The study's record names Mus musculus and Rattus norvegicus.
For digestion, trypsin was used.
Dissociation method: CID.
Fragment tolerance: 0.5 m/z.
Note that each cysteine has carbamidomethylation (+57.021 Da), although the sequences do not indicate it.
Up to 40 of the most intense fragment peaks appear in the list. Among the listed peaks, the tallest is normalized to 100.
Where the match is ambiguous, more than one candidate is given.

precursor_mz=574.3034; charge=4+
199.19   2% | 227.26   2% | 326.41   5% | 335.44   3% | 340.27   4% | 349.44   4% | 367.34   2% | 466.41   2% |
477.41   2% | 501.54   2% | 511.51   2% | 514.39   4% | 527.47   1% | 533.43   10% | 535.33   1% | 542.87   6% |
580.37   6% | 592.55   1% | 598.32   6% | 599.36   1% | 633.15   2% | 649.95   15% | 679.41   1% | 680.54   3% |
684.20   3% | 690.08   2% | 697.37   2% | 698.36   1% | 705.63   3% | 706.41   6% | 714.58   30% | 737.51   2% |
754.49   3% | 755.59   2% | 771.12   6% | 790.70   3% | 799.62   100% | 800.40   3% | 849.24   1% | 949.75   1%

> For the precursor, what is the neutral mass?
Computed: 2293.184 Da. Method: (m/z − 1.00728) × 4.

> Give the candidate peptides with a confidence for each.
ILAVNSVGLEDVMHEDAVAALK (prob. 0.99)

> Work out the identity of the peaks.
514.39 [y14^3+], 533.43 [y15^3+], 542.87 [y10^2+], 580.37 [b6-H2O], 598.32 [b6], 599.36 [b6 isotope], 649.95 [y12^2+], 714.58 [y13^2+], 737.51 [b8-NH3], 754.49 [b8], 755.59 [b8 isotope], 771.12 [y14^2+], 799.62 [y15^2+]